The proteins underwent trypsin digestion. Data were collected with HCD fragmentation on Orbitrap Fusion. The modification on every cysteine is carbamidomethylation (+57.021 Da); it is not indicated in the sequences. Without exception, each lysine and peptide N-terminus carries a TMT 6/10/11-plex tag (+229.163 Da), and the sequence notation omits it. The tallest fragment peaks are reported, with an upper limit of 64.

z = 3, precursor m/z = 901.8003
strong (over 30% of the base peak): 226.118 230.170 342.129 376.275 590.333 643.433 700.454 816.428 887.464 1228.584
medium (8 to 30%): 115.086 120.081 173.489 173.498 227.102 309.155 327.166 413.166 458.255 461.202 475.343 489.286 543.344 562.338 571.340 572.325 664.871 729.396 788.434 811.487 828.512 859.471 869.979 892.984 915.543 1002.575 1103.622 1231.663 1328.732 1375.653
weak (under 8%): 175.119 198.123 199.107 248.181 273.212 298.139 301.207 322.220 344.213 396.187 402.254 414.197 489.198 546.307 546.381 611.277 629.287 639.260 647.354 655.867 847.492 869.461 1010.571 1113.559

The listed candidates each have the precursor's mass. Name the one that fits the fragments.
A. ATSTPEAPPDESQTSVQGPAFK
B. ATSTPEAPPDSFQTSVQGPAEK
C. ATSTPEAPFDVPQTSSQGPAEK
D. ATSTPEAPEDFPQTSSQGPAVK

Chosen: D (ATSTPEAPEDFPQTSSQGPAVK). Matched b and y fragment ions: 7 for A, 7 for B, 8 for C and 21 for D.

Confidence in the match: 99%
What each peak is: imm F at 120.081; internal-PQ-CO at 198.123; internal-TP at 199.107; internal-PQ at 226.118; internal-PE at 227.102; tag ion at 230.170; a1 at 273.212; internal-PEA at 298.139; b1 at 301.207; internal-PQT-H2O at 309.155; y4^2 at 322.220; internal-PQT at 327.166; internal-PED at 342.129; y1 at 376.275; b2 at 402.254; internal-APED at 413.166; internal-PQTS at 414.197; y2 at 475.343; internal-PEDF at 489.198; b3 at 489.286; y3 at 546.381; a4 at 562.338; b4-H2O at 572.325; b4 at 590.333; internal-PQTSSQ at 629.287; internal-PEAPED at 639.260; y4 at 643.433; y11-H2O^2 at 655.867; y11^2 at 664.871; y5 at 700.454; y12-H2O^2 at 729.396; a6 at 788.434; y6-NH3 at 811.487; b6 at 816.428; y6 at 828.512; a7 at 859.471; b7-H2O at 869.461; b7 at 887.464; y7 at 915.543; y8 at 1002.575; y9 at 1103.622; b9 at 1113.559; b10 at 1228.584; y11 at 1328.732; b11 at 1375.653